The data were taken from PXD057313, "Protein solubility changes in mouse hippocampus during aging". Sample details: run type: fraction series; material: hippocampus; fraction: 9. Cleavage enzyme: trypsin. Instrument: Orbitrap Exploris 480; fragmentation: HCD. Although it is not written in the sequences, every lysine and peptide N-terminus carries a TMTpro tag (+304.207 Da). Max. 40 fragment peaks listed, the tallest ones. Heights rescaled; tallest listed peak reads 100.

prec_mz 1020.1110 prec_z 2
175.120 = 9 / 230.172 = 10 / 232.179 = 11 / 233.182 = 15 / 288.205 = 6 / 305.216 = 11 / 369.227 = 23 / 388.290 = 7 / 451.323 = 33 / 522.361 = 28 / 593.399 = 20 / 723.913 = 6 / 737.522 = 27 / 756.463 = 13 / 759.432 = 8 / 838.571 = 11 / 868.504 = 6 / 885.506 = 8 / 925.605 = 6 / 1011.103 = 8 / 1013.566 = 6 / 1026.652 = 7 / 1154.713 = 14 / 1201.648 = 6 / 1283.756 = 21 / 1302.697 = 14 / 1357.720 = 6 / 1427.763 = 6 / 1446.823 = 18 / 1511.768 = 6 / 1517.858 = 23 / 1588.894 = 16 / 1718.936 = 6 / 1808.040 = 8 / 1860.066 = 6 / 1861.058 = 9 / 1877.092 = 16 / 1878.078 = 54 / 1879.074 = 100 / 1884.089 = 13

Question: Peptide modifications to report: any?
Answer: None.

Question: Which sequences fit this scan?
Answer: KTSTQEYAAK (99%)

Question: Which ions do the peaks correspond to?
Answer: 451.323 -> y1; 522.361 -> y2; 737.522 -> b1; 1517.858 -> b8; 1283.756 -> b6; 593.399 -> y3; 1446.823 -> b7; 1588.894 -> b9; 1154.713 -> b5; 1302.697 -> y9; 756.463 -> y4; 838.571 -> b2; 305.216 -> whole tag; 1011.103 -> parent-H2O^2+; 759.432 -> b8^2+; 885.506 -> y5; 1026.652 -> b4; 925.605 -> b3; 723.913 -> b7^2+; 1201.648 -> y8; 1013.566 -> y6

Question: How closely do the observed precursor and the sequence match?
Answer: The mass error is +9.5 ppm, as the calculated m/z is 1020.1013.

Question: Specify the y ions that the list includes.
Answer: y1, y2, y3, y4, y5, y6, y8 and y9.